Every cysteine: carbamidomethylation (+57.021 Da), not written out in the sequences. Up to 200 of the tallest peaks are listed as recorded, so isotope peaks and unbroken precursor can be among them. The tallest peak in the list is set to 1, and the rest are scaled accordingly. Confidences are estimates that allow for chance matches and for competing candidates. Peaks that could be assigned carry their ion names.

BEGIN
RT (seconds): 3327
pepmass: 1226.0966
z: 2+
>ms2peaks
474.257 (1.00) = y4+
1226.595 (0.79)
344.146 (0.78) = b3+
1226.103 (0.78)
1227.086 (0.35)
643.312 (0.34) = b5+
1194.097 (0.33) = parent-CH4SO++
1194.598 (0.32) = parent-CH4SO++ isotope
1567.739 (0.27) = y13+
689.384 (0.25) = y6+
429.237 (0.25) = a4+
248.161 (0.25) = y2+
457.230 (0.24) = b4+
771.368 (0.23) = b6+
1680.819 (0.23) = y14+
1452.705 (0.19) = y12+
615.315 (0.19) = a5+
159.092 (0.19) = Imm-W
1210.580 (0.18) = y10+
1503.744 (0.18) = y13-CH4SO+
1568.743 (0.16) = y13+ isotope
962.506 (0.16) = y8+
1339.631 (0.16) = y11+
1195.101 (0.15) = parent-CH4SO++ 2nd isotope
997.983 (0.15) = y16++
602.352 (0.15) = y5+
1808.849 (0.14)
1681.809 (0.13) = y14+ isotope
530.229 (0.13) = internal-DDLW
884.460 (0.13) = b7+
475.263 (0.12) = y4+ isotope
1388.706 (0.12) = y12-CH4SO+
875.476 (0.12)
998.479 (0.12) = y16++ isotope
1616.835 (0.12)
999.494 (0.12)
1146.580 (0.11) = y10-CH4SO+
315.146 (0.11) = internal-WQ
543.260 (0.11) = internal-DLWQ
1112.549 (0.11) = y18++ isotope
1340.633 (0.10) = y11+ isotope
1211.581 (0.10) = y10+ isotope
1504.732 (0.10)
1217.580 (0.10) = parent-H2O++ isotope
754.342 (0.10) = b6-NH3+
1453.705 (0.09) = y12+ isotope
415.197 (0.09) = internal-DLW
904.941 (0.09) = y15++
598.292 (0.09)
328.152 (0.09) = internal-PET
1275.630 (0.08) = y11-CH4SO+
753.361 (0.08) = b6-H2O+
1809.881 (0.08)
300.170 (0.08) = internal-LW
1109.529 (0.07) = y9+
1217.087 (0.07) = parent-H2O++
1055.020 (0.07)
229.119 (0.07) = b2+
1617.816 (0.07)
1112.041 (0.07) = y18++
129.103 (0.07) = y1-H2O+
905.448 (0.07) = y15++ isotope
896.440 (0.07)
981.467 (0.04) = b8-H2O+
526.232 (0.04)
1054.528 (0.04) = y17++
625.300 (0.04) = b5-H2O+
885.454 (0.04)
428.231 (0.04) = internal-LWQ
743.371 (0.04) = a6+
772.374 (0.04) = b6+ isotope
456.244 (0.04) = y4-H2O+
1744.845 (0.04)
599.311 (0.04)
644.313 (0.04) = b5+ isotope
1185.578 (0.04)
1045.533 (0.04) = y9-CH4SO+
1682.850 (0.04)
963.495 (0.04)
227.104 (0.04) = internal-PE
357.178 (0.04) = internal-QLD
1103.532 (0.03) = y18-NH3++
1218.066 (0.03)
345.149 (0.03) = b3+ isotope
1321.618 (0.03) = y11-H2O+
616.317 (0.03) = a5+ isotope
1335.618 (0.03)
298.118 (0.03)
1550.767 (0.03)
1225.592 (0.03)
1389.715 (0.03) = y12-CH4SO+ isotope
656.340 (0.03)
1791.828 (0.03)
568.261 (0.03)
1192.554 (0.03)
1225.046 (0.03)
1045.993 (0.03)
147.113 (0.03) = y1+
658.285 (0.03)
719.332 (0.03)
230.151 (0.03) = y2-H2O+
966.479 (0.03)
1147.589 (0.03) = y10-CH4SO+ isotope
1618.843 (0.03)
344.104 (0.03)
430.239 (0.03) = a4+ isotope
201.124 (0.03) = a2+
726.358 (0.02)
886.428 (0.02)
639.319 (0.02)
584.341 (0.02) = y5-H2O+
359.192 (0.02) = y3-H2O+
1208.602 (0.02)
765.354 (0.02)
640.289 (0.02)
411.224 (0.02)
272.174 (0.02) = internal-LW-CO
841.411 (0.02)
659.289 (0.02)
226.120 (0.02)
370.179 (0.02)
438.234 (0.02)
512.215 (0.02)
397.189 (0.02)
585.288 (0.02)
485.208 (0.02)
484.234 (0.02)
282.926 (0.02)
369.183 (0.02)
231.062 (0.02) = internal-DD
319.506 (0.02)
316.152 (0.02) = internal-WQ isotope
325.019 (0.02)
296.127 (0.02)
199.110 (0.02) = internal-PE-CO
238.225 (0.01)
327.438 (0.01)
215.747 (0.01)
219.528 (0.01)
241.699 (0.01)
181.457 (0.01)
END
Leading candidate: LDDLWQLDLETM[+15.9949]SWSKPETK (99%)
Molecular formula: C109H167N25O37S; Monoisotopic mass: 2450.1675 Da; Precursor error: +4.5 ppm; Bond coverage: 16 of 19; Species: Homo sapiens

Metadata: The origin of the sample is Homo sapiens. Protein cleavage by trypsin. Spectra were acquired by HCD fragmentation.